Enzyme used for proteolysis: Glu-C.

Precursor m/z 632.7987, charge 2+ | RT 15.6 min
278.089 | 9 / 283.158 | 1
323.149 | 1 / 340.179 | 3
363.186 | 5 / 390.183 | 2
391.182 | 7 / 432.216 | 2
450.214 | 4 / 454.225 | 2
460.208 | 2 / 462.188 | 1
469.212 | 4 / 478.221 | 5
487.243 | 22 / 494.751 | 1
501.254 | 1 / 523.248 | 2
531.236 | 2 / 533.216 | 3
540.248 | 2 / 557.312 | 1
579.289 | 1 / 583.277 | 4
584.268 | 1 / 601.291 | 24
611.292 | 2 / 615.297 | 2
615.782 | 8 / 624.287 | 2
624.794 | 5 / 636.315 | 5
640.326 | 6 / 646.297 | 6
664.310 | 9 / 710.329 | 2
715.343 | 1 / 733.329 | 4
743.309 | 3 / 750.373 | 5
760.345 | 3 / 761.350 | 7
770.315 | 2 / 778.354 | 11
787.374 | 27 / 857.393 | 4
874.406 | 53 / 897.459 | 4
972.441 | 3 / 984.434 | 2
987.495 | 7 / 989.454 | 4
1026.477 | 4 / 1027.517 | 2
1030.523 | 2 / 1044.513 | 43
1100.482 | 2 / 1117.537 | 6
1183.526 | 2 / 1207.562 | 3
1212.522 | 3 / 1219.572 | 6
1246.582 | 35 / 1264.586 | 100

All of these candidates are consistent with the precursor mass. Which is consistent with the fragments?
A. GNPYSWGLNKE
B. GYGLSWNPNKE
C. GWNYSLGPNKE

Candidate B: GYGLSWNPNKE. Matching b and y ions: 3 for A, 12 for B and 6 for C.

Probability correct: 0.99
Fragment annotation: b5 = 478.221, y4 = 487.243, y5-H2O = 583.277, y5-NH3 = 584.268, y5 = 601.291, prec-NH3++ = 624.287, a6 = 636.315, b6-H2O = 646.297, b6 = 664.310, b7-H2O = 760.345, b7 = 778.354, y6 = 787.374, b8-H2O = 857.393, y7 = 874.406, y8 = 987.495, b9 = 989.454, y9 = 1044.513, b10 = 1117.537, y10 = 1207.562